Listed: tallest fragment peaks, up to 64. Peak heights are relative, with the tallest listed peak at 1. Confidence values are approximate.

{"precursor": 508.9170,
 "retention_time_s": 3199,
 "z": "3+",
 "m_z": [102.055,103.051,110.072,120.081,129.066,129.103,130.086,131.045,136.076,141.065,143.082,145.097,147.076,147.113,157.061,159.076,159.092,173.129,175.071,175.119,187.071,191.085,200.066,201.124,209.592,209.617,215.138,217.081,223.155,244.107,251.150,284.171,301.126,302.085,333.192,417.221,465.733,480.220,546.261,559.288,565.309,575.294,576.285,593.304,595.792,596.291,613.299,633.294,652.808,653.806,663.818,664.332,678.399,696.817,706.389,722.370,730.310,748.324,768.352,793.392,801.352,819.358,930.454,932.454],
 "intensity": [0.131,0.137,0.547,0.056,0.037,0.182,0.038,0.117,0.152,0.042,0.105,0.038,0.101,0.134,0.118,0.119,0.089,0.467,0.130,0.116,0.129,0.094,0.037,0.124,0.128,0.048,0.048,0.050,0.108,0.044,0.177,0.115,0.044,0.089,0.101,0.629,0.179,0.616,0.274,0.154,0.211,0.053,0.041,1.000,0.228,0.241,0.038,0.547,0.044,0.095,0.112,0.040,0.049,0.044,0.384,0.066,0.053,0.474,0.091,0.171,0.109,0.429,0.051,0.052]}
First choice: HINDLLADSEGNAR
Confidence: 0.99
Chemical formula: C62H101N21O24; Calculated monoisotopic mass: 1523.7328 Da; Mass error: -2.4 ppm; Cleavages seen: 9 of 13; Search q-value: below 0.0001; Measured neutral mass: 1523.729 Da; Order taken from the database: H1-I2, N3-D4, G11-A13
Annotated peaks: 102.055 -> imm E; 110.072 -> imm H; 159.076 -> internal AD-CO; 175.119 -> y1+; 187.071 -> internal AD; 217.081 -> internal SE; 223.155 -> a2+; 251.150 -> b2+; 417.221 -> y4+; 480.220 -> b4+; 546.261 -> y5+; 565.309 -> a5+; 575.294 -> b5-H2O+; 593.304 -> b5+; 633.294 -> y6+; 706.389 -> b6+; 730.310 -> y7-H2O+; 748.324 -> y7+; 801.352 -> y8-H2O+; 819.358 -> y8+

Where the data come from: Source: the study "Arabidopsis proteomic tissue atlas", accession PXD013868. Sample: Arabidopsis thaliana. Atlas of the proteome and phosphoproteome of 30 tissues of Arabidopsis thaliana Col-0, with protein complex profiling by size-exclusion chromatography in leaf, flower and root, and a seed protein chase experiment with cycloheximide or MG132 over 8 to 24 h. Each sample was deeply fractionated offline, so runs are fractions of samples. Sample conditions: strain: Columbia-0; genotype: wild type. Digestion enzyme: trypsin. Acquired on Q Exactive HF with HCD.